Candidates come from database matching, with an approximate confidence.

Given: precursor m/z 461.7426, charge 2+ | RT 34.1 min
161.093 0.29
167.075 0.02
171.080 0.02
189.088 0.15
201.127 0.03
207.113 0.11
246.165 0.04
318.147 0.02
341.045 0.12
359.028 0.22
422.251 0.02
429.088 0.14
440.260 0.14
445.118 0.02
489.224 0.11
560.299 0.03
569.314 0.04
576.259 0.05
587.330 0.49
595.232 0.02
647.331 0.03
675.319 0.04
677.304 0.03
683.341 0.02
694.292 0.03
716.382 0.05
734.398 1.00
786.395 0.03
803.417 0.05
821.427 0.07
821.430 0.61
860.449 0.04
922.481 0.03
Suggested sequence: TSFFH(cam)VK
Match probability: 90%
Lower-ranked matches: none in contention
Chemical formula: C44H63N11O11 | Theoretical neutral mass: 921.4709 Da | Precursor mass error: -0.2 ppm | Precursor neutral mass: 921.471 Da
Fragment assignments: a2 (161.093); b2 (189.088); b3-H2O (318.147); y3-H2O (422.251); y3 (440.260); internal FFH(cam) (489.224); internal SFFH(cam) (576.259); y4 (587.330); b5 (677.304); y5 (734.398); y6-H2O (803.417); y6 (821.430); parent (922.481)

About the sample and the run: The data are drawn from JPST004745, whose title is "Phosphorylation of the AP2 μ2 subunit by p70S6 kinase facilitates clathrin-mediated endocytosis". Sample organism: Rattus rattus. The protease here was trypsin. MS used: LTQ Orbitrap Elite.